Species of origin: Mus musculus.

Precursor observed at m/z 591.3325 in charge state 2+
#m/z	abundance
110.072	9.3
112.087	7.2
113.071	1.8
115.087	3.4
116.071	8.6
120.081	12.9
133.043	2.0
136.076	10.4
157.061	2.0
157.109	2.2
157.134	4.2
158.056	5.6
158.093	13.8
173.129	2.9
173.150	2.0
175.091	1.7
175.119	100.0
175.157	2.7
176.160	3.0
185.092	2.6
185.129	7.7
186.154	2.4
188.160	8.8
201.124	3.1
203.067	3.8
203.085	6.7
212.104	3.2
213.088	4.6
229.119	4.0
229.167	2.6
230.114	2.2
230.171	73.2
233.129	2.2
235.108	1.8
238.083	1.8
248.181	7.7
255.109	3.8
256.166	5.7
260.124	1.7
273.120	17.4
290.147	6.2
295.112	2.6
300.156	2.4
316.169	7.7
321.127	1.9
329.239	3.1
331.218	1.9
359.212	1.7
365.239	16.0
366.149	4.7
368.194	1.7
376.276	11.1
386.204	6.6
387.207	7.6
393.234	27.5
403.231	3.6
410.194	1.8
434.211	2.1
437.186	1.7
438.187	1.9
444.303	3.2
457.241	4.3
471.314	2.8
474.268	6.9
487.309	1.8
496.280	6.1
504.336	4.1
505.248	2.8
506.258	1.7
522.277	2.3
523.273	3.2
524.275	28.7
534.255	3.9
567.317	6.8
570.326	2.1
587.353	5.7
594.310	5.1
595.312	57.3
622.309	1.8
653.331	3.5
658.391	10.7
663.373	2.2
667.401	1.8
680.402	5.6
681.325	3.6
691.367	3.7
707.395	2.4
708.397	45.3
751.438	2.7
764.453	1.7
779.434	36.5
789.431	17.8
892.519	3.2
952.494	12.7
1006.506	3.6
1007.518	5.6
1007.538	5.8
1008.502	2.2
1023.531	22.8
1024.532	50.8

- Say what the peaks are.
  y1 +R (175.119) | y2 +N(deam) (290.147) | y3 +L (403.231) | y4 +A (474.268) | y5 +L (587.353) | y6 +A (658.391) | y7 +M (789.431) | b1 +(tmt)-Y (393.234) | b2 +M (524.275) | b3 +A (595.312) | b4 +L (708.397) | b5 +A (779.434) | b6 +L (892.519) | b7 +N(deam) (1007.538) | y1-H2O (157.109) | y1-NH3 (158.093) | y2-NH3 (273.120) | y3-NH3 (386.204) | y4-NH3 (457.241) | y5-NH3 (570.326) | a1 (365.239) | a2 (496.280) | a3 (567.317) | a4 (680.402) | a5 (751.438) | int AL-CO (157.134) | int MA-CO (175.091) | int AL (185.129) | int LN(deam)-CO (201.124) | int MA (203.085) | int LN(deam) (229.119) | int ALA (256.166) | int ALN(deam) (300.156) | int MAL (316.169) | int MALA (387.207) | R-NH3 immonium (112.087) | Y immonium (136.076) | cleaved tag (230.171)

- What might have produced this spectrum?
  (tmt)-YMALALN(deam)R
Confidence in the match: 99%

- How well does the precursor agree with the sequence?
  Calculated m/z 591.3311 implies an error of +2.3 ppm.